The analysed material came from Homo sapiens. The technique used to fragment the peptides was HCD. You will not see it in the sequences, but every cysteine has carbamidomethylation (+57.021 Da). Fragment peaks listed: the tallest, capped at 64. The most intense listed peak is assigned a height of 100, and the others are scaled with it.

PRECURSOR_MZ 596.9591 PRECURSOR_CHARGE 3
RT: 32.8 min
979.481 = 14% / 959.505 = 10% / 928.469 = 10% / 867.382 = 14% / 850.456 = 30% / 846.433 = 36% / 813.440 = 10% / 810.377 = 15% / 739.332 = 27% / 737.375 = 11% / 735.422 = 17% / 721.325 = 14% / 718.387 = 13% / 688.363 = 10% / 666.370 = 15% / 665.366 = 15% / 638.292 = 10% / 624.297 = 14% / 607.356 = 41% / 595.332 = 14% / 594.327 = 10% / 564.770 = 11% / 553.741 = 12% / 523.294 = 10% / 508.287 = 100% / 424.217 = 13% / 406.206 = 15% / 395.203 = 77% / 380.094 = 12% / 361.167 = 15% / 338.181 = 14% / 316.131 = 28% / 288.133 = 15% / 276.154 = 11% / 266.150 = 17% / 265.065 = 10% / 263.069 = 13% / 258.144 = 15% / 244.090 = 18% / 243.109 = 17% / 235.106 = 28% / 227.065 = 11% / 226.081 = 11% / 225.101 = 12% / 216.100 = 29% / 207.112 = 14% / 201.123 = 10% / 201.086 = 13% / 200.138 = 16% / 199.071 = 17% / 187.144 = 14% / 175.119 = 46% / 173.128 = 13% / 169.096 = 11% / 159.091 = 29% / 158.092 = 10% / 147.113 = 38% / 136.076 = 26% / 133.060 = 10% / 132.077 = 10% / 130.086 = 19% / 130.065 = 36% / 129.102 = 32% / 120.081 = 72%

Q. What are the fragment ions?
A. y4 (508.287), y3 (395.203), y1 (175.119), y5 (607.356), W immonium (159.091), b2 (316.131), b7 (739.332), Y immonium (136.076), int(PPA) (266.150), y6 (735.422), b8 (810.377), a2 (288.133), y8 (979.481), b7-H2O (721.325), y2 (338.181), int(PPAGT) (424.217), int(AE) (201.086), y6-NH3 (718.387), int(PA) (169.096), y14^2+ (737.375), b6 (638.292), y1-NH3 (158.092)

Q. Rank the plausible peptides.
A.
1. WEPPAGTAEDQVLGYR [confident]